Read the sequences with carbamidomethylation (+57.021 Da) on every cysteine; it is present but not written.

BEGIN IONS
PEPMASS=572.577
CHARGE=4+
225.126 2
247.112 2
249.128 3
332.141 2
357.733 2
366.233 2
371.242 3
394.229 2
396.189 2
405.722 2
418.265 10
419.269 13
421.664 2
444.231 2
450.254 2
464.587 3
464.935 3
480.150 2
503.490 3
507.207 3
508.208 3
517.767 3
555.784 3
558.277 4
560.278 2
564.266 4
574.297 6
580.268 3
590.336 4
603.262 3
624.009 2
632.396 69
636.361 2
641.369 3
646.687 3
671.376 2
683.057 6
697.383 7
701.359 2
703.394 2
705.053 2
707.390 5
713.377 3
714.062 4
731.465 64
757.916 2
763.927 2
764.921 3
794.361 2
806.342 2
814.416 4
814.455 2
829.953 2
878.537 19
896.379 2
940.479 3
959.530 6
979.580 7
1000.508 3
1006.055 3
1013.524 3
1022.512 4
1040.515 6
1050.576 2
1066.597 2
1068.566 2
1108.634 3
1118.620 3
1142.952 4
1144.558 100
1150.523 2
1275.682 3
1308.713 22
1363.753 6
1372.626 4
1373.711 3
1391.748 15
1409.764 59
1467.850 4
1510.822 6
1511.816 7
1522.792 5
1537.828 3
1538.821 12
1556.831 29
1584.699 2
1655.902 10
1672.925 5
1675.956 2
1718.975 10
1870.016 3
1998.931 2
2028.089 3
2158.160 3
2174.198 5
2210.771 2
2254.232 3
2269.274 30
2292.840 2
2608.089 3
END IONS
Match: IQKPTLDKPSAETFVK(hib)SAIK, fairly confident
Modifications: hydroxyisobutyrylation on K16; Share of listed intensity explained: 48%; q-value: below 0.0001; Protein match: Very-long-chain 3-oxoacyl-CoA reductase (Hsd17b12, O70503); Species: Mus musculus; Measured neutral mass: 2286.279 Da; Residues whose order the peaks leave open: Q2-K3, P4-K8, P9-S10, S17-A18, I19-K20
Identified fragments: 225.13 -> b2-NH3, 366.23 -> y6 2+, 418.27 -> y4, 590.34 -> b11 2+, 624.01 -> b16 3+, 632.40 -> y5, 731.47 -> y6, 878.54 -> y7, 959.53 -> y17 2+, 979.58 -> y8, 1108.63 -> b10, 1308.71 -> b12, 1363.75 -> y12, 1391.75 -> b13-H2O, 1409.76 -> b13, 1538.82 -> b14-H2O, 1556.83 -> b14, 1655.90 -> b15, 1870.02 -> b16, 2028.09 -> b18, 2174.20 -> y19

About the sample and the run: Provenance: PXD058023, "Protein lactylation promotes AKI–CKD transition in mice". The analysed material came from Mus musculus. Recorded for this sample: material: kidney. The proteins were cleaved with trypsin. Acquisition was done on timsTOF Pro. Fragment m/z values are singly charged equivalents where a charge could be assigned, and as recorded otherwise.